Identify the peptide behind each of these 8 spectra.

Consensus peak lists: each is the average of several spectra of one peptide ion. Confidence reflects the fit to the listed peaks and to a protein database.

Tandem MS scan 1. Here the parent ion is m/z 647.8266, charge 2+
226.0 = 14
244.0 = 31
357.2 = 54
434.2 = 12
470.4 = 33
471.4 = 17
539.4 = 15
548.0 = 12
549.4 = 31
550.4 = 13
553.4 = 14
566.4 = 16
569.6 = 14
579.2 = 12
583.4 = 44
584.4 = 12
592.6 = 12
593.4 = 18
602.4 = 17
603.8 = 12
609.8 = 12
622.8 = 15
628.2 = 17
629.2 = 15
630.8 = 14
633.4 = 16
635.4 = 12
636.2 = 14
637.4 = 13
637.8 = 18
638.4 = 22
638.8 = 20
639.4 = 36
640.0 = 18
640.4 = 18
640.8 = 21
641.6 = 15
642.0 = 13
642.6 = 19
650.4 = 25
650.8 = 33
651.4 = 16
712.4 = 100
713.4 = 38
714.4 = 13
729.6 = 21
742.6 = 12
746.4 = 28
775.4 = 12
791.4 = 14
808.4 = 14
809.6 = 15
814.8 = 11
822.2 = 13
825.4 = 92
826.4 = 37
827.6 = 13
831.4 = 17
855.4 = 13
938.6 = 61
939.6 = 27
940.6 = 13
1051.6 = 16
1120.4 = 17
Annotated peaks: 712.4 y5, 825.4 y6, 938.6 y7, 357.2 b3, 583.4 b5, 713.4 y5 M+1, 826.4 y6 M+1, 470.4 b4, 244.0 b2, 549.4 y4, 746.4 b6, 939.6 y7 M+1, 638.8 precursor-H2O++, 1120.4 b9, 1051.6 y8, 566.4 b5-NH3, 808.4 y6-NH3, 226.0 b2-H2O, 550.4 y4 M+1, 584.4 b5 M+1, 434.2 y3
Best candidate: DQIILYDMQR
Posterior probability: 0.99
Calculated monoisotopic mass: 1293.6387 Da | Intensity explained: 51%

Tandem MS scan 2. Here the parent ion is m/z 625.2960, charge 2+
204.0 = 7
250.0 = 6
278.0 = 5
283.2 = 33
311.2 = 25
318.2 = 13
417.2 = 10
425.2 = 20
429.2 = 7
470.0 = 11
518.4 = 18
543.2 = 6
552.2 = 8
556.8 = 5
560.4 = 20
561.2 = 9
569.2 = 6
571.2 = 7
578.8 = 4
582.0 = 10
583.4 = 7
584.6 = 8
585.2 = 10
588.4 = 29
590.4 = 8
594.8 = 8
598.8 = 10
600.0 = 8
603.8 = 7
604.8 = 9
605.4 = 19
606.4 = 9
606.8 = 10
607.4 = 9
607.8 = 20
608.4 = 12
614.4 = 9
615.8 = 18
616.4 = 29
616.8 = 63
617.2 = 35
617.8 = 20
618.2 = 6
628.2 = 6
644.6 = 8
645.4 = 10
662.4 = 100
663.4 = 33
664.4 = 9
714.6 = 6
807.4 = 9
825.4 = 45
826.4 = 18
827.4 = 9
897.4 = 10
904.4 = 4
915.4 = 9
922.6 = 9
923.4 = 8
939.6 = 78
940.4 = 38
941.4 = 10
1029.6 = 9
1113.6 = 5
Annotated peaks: 662.4 y7, 939.6 y9, 825.4 y8, 940.4 y9 M+1, 617.2 precursor-NH3++, 283.2 a2, 663.4 y7 M+1, 588.4 b4 or y6-NH3, 616.4 precursor-H2O++, 311.2 b2, 425.2 b3, 560.4 a4, 605.4 y6, 518.4 y5, 826.4 y8 M+1, 318.2 y3, 645.4 b5 or y7-NH3, 417.2 y4, 606.4 y6 M+1, 915.4 b8-NH3, 571.2 b4-NH3, 628.2 b5-NH3, 904.4 a8
Best candidate: FYNYGSTVNGK
Posterior probability: 0.99
Calculated monoisotopic mass: 1248.5775 Da | Intensity explained: 59%

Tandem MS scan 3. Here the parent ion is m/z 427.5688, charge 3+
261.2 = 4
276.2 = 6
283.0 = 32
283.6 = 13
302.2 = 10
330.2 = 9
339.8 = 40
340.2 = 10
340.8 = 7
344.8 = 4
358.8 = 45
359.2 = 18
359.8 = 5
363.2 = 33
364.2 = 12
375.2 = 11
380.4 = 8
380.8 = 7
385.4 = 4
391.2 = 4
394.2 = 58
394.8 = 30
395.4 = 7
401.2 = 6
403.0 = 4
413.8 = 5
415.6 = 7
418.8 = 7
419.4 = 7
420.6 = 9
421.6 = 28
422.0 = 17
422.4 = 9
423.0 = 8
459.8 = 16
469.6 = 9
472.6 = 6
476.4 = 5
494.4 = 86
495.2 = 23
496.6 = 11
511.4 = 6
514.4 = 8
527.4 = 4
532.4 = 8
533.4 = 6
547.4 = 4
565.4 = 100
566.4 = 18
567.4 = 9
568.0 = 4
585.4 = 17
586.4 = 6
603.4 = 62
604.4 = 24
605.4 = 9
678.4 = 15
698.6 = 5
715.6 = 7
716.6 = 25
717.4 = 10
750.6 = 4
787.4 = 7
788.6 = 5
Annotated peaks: 565.4 y5, 494.4 y4, 603.4 b6, 394.2 b8++, 358.8 b7++, 339.8 y6++, 363.2 y3, 716.6 b7, 604.4 b6 M+1, 495.2 y4 M+1, 566.4 y5 M+1, 585.4 b6-H2O, 422.0 precursor-H2O+++, 459.8 b9++, 678.4 y6, 375.2 y7++, 302.2 b6++, 717.4 b7 M+1, 330.2 b3-H2O, 514.4 b5-H2O, 532.4 b5, 419.4 b4, 586.4 b6-H2O M+1, 276.2 y2, 261.2 b2, 547.4 y5-H2O
Best candidate: FLSALALAMSEK
Posterior probability: 0.99
Calculated monoisotopic mass: 1279.6846 Da | Intensity explained: 66%

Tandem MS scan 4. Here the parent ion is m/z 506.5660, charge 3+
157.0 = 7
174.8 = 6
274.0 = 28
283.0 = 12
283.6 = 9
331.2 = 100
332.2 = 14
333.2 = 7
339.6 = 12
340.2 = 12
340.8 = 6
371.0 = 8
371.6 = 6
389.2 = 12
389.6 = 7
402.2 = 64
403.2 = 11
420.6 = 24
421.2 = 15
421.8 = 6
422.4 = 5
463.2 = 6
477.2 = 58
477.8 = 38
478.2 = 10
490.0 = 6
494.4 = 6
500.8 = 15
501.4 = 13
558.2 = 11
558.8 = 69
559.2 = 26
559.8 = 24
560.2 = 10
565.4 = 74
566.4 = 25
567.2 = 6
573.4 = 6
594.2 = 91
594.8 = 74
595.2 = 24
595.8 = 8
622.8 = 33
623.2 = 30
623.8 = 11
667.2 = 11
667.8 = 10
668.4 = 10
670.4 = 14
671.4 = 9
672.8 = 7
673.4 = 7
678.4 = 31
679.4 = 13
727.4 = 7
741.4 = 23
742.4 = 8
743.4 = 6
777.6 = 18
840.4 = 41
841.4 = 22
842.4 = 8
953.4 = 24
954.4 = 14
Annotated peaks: 565.4 b5, 558.8 b9++, 402.2 y3, 477.2 y7++, 840.4 b7, 622.8 b10++, 678.4 y5, 274.0 y2, 566.4 b5 M+1, 953.4 y7, 420.6 b7++, 841.4 b7 M+1, 500.8 precursor-H2O+++, 954.4 y7 M+1, 679.4 y5 M+1, 403.2 y3 M+1
Best candidate: NHEALQM[+15.9949]EM[+15.9949]QVR
Posterior probability: 0.90
Calculated monoisotopic mass: 1516.6762 Da | Intensity explained: 41%

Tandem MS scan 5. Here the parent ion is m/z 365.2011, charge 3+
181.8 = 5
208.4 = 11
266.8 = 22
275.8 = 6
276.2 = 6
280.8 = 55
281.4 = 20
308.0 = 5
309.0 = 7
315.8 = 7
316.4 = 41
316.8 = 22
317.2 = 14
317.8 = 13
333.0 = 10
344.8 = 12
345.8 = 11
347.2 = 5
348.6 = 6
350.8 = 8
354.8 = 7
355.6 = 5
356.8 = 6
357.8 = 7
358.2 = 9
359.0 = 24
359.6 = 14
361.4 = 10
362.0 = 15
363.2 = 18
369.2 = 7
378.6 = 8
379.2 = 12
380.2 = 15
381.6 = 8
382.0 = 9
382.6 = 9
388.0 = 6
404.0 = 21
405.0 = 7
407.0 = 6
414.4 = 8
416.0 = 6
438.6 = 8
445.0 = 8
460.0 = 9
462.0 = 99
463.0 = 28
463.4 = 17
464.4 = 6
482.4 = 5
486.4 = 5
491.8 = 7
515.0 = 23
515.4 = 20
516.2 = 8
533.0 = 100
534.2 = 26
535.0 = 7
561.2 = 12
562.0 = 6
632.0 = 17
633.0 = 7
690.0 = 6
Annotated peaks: 533.0 y4, 462.0 b4, 280.8 b5++, 316.4 y5++, 463.0 b4 M+1, 359.0 precursor-H2O+++, 266.8 y4++, 404.0 y3, 363.2 b3, 632.0 y5, 561.2 b5, 405.0 y3 M+1, 633.0 y5 M+1
Best candidate: KFSVVEQEK
Posterior probability: 0.95
Calculated monoisotopic mass: 1092.5815 Da | Intensity explained: 48%

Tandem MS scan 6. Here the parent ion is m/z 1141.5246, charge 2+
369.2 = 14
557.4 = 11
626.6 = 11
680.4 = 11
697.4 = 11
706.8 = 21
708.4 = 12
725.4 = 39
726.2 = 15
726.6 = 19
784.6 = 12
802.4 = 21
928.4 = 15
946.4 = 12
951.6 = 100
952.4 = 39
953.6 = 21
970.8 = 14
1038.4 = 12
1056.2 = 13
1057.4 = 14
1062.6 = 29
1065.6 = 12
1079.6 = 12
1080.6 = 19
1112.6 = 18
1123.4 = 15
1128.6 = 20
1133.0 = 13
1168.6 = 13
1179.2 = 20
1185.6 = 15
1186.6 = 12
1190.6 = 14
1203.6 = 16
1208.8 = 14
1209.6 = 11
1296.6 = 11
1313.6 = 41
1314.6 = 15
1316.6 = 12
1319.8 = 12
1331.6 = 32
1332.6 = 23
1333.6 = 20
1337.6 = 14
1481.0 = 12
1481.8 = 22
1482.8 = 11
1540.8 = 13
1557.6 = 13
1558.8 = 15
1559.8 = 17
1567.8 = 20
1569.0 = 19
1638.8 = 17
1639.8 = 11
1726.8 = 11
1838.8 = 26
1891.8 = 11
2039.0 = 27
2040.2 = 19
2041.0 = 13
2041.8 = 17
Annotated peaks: 951.6 y9, 1313.6 b14-H2O, 952.4 y9 M+1, 725.4 y7, 1331.6 b14, 1062.6 y10-NH3, 2039.0 b21, 1838.8 b19, 1332.6 b14 M+1, 802.4 b9, 1567.8 y15, 1569.0 y15 M+1, 2040.2 b21 M+1, 1638.8 y16, 1203.6 b13, 1185.6 b13-H2O, 928.4 b11-H2O, 369.2 b4-H2O, 1057.4 b12-NH3, 1208.8 y11, 1557.6 b16, 1079.6 y10, 946.4 b11, 1186.6 b13-H2O M+1, 708.4 y7-NH3, 784.6 y15++, 557.4 y5, 1639.8 y16 M+1, 1891.8 b20-H2O, 697.4 b8-H2O
Best candidate: GEEAAGEASGSQEQPEPALAEPK
Posterior probability: 0.99
Calculated monoisotopic mass: 2281.0346 Da | Intensity explained: 56%

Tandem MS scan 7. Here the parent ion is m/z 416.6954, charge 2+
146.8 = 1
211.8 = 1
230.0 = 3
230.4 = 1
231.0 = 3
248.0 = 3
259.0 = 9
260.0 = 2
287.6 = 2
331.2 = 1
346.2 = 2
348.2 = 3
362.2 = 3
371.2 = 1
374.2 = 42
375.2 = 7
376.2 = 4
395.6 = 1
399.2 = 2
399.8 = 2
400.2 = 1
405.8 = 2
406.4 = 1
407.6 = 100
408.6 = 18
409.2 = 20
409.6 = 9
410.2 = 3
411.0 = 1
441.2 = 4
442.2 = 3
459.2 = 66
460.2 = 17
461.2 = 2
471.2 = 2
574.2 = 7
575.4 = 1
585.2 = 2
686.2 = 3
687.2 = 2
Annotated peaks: 407.6 precursor-H2O++, 459.2 y4, 374.2 b3, 460.2 y4 M+1, 259.0 b2, 375.2 b3 M+1, 574.2 y5, 441.2 y4-H2O, 686.2 b6, 248.0 y2, 362.2 y3, 687.2 b6 M+1
Best candidate: Q[-17.0265]FDPNTK
Posterior probability: 0.98
Calculated monoisotopic mass: 831.3763 Da | Intensity explained: 73%

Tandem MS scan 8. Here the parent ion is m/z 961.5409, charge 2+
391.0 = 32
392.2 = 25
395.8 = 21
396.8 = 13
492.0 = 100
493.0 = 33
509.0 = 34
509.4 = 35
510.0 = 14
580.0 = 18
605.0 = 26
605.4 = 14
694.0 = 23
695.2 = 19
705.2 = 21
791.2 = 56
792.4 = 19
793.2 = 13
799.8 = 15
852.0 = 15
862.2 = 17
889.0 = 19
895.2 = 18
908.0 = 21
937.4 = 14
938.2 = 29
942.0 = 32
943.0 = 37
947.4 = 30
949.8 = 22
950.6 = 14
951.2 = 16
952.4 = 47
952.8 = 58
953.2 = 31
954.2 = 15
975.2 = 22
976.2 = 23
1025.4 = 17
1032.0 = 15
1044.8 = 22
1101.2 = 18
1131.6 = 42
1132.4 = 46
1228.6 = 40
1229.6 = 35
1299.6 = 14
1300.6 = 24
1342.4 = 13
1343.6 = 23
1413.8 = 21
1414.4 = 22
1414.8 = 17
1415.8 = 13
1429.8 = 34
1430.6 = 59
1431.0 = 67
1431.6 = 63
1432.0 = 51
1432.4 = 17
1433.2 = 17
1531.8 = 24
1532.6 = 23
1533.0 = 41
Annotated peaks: 492.0 y4, 1430.6 b15, 791.2 y7 or b8, 952.4 precursor-H2O++, 1131.6 y11, 1228.6 y12, 1229.6 y12 M+1, 509.0 b5, 493.0 y4 M+1, 391.0 y3, 947.4 y9, 605.0 y5, 1531.8 b16, 1300.6 b14-NH3, 694.0 b7, 975.2 b10, 395.8 b4, 1413.8 y14, 580.0 b6, 862.2 b9, 1299.6 b14-H2O, 1342.4 y13
Best candidate: Q[-17.0265]NVAIANPALGVSVLTPFK
Posterior probability: 0.99
Calculated monoisotopic mass: 1921.0673 Da | Intensity explained: 41% | Protein's organism: Danio rerio

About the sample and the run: The material is from Danio rerio. Fragmentation used: CID. Expect fragment mass errors of up to 0.5 m/z.